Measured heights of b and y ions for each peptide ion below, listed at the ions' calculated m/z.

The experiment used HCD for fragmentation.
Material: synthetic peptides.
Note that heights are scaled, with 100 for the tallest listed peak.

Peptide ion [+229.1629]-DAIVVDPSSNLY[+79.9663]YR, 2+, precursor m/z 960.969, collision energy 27
175.119 6 y1
338.182 2 y2
345.197 12 b1
416.234 11 b2
529.318 22 b3
581.212 2 y3
628.387 18 b4
694.296 1 y4
727.455 16 b5
808.339 1 y5
842.482 100 b6
895.371 2 y6
982.403 2 y7
1026.567 1 b8
1079.456 81 y8
1194.483 8 y9
1293.551 6 y10
1392.620 7 y11
1505.704 2 y12
1576.741 3 y13

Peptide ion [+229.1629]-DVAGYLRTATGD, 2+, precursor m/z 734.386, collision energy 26
292.114 10 y3
345.197 56 b1
444.266 32 b2
464.199 7 y5
502.790 35 b7^2
515.303 22 b3
553.314 12 b8^2
572.324 6 b4
588.832 18 b9^2
620.300 8 y6
639.356 18 b10^2
667.867 51 b11^2
735.387 100 b5
848.472 12 b6
953.469 15 y9
1024.506 23 y10
1123.574 26 y11

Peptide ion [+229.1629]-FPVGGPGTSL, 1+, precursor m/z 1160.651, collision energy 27
377.239 43 b1
474.256 14 y5
531.277 6 y6
573.360 44 b3
588.299 11 y7
630.381 26 b4
687.403 39 b5
784.420 100 y9
841.477 6 b7
942.525 18 b8
1029.557 13 b9

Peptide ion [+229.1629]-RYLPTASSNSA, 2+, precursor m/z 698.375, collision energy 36
177.087 34 y2
291.130 11 y3
378.162 4 y4
386.271 27 b1
430.763 27 b5^2
466.282 38 b6^2
509.798 67 b7^2
549.335 21 b2
553.314 49 b8^2
610.335 100 b9^2
653.851 29 b10^2
662.419 56 b3
734.332 13 y8
860.519 23 b5
931.556 29 b6
1018.588 30 b7
1105.620 28 b8
1219.663 22 b9

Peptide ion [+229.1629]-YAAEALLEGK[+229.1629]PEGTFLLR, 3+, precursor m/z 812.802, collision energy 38
175.119 72 y1
393.234 54 b1
401.287 5 y3
464.271 45 b2
535.308 35 b3
548.355 6 y4
645.393 8 y9^2
649.403 5 y5
664.350 78 b4
673.903 54 y10^2
706.425 51 y6
735.387 88 b5
738.425 17 y11^2
752.942 80 b10^2
794.967 20 y12^2
848.472 71 b6
851.509 14 y13^2
865.990 12 b12^2
887.027 26 y14^2
894.501 6 b13^2
932.520 100 y8
945.025 18 b14^2
951.549 8 y15^2
961.556 25 b7
987.067 18 y16^2
1018.559 20 b15^2
1022.586 28 y17^2
1075.101 12 b16^2
1090.598 31 b8
1131.643 17 b17^2
1346.799 25 y10
1475.842 11 y11
1588.926 9 y12
1702.010 5 y13

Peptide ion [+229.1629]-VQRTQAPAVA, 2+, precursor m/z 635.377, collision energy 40
189.123 23 y2
260.160 3 y3
329.239 20 b1
357.213 17 y4
421.756 32 b5^2
428.250 3 y5
457.274 36 b6^2
505.801 65 b7^2
541.319 100 b8^2
590.854 23 b9^2
714.446 8 b4
813.458 5 y8
842.505 15 b5
913.542 15 b6
941.516 14 y9
1081.632 17 b8

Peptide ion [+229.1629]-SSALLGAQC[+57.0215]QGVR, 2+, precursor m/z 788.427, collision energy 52
175.119 50 y1
274.187 4 y2
317.202 44 b1
331.209 8 y3
404.234 74 b2
459.267 4 y4
475.271 100 b3
588.355 68 b4
619.298 3 y5
701.440 15 b5
758.461 20 b6
829.498 3 b7
875.415 2 y8
988.499 1 y9

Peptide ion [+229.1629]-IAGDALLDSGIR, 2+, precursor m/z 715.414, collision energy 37
175.119 22 y1
288.203 1 y2
343.254 27 b1
345.224 3 y3
414.291 13 b2
432.257 100 y4
471.313 3 b3
547.283 4 y5
586.340 35 b4
657.377 21 b5
660.367 2 y6
770.461 25 b6
773.452 3 y7
844.489 39 y8
883.545 9 b7
959.516 2 y9
998.572 38 b8
1016.537 12 y10
1085.604 3 b9
1087.574 34 y11
1142.625 10 b10
1255.710 5 b11

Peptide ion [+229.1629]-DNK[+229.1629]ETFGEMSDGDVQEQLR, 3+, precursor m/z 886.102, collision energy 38
175.119 45 y1
288.203 9 y2
345.197 36 b1
408.753 10 b3^2
416.262 35 y3
473.274 49 b4^2
523.798 38 b5^2
545.304 13 y4
597.332 27 b6^2
625.843 33 b7^2
673.363 15 y5
690.364 100 b8^2
755.884 28 b9^2
772.431 84 y6
799.400 17 b10^2
856.914 53 b11^2
887.458 5 y7
942.938 85 b13^2
944.480 81 y8
992.472 11 b14^2
1056.501 7 b15^2
1059.506 17 y9
1121.023 4 b16^2
1146.539 23 y10
1156.555 12 y18^2
1241.594 15 b18^2
1277.579 14 y11
1463.643 10 y13
1610.712 4 y14
1712.820 4 b11

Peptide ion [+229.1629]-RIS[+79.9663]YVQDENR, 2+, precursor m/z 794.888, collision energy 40
175.119 77 y1
289.162 84 y2
386.271 68 b1
418.204 100 y3
499.355 11 b2
533.231 12 y4
760.358 9 y6
923.422 19 y7

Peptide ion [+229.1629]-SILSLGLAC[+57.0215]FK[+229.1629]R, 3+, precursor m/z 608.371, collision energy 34
175.119 60 y1
266.692 8 y2^2
317.202 41 b1
340.226 12 y3^2
420.242 9 y4^2
430.286 42 b2
455.760 9 y5^2
512.302 11 y6^2
540.813 18 y7^2
543.370 30 b3
597.355 28 y8^2
630.402 48 b4
640.871 63 y9^2
697.413 63 y10^2
743.486 21 b5
753.955 38 y11^2
800.508 100 b6
824.997 70 b11^2
839.476 15 y4
910.513 11 y5
913.592 21 b7
984.629 15 b8
1080.619 14 y7

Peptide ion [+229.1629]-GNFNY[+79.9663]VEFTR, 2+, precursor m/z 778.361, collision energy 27
175.119 97 y1
276.167 50 y2
287.192 37 b1
401.235 47 b2
423.235 100 y3
548.303 20 b3
552.278 17 y4
651.346 12 y5
662.346 16 b4
894.376 8 y6
905.376 19 b5
1004.444 26 b6
1008.419 16 y7
1133.487 70 b7
1155.487 17 y8
1269.530 13 y9
1280.555 27 b8
1381.603 19 b9